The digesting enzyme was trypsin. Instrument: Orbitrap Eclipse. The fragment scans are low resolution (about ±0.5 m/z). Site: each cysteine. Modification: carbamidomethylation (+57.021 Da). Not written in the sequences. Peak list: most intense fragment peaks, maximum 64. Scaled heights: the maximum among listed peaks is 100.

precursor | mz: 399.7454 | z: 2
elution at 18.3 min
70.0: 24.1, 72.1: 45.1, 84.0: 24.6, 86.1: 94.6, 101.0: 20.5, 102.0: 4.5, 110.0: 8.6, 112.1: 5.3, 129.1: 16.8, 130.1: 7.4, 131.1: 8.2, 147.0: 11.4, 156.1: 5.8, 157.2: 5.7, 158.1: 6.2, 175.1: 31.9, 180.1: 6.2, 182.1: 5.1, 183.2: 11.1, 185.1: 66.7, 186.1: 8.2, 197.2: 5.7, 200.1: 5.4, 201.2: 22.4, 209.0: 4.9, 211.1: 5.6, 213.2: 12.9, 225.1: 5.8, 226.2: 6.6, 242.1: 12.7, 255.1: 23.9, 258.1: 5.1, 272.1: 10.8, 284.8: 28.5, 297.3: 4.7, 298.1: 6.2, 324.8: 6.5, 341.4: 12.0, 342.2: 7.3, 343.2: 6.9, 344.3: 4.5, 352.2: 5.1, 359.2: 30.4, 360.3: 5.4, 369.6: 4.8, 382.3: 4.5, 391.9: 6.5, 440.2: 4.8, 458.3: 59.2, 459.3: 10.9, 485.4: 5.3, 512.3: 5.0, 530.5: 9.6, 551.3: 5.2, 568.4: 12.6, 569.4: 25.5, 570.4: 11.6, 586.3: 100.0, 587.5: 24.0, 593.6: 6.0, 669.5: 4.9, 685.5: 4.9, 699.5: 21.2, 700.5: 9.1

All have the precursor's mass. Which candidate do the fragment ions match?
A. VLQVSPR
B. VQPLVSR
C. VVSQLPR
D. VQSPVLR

A fits best. b and y ions matched to peaks: 9 for A, 3 for B, 3 for C and 2 for D.

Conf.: secure, 99%
Peak identities: 586.3 -> y5, 86.1 -> immonium L/I, 185.1 -> a2, 458.3 -> y4, 175.1 -> y1, 359.2 -> y3, 284.8 -> y5-H2O 2+, 70.0 -> immonium P, 587.5 -> y5 isotope, 255.1 -> y2-NH3, 699.5 -> y6, 213.2 -> b2, 459.3 -> y4 isotope, 272.1 -> y2, 700.5 -> y6 isotope, 158.1 -> y1-NH3, 360.3 -> y3 isotope